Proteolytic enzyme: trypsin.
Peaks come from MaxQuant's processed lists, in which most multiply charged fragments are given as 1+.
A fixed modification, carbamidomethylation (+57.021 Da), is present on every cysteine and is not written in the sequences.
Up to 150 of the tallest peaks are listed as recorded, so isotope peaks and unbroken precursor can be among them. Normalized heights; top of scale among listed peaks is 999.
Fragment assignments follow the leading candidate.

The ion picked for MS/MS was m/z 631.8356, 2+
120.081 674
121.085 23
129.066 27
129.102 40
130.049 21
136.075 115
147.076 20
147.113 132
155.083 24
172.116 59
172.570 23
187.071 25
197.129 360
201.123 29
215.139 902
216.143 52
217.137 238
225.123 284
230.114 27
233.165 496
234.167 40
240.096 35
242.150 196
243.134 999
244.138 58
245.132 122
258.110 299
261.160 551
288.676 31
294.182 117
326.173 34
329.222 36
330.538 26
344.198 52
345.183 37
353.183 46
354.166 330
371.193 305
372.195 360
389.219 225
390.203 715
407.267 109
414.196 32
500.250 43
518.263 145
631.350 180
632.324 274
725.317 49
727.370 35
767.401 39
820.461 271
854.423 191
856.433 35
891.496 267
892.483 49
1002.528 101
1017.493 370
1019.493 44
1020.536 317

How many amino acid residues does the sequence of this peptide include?
Its length is 11 residues.

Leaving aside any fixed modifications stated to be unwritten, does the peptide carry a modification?
Nope.

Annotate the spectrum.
[(120.081, "immonium F"), (121.085, "immonium F 13C"), (129.066, "internal-AG"), (129.102, "y1-H2O"), (147.113, "y1"), (215.139, "a2"), (216.143, "a2 13C"), (225.123, "b2-H2O"), (233.165, "internal-LF-CO"), (234.167, "internal-LF-CO 13C"), (240.096, "internal-EAG-H2O"), (243.134, "b2"), (244.138, "b2 13C"), (258.110, "internal-EAG"), (261.160, "internal-LF"), (294.182, "y2"), (354.166, "b3-H2O"), (371.193, "internal-IEAG"), (407.267, "y3"), (414.196, "internal-GNEL"), (725.317, "b7-H2O"), (820.461, "y7"), (891.496, "y8"), (1002.528, "y9-H2O"), (1020.536, "y9")]

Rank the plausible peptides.
EIEAGNELLFK - 0.99

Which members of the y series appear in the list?
y1, y2, y3, y7, y8 and y9.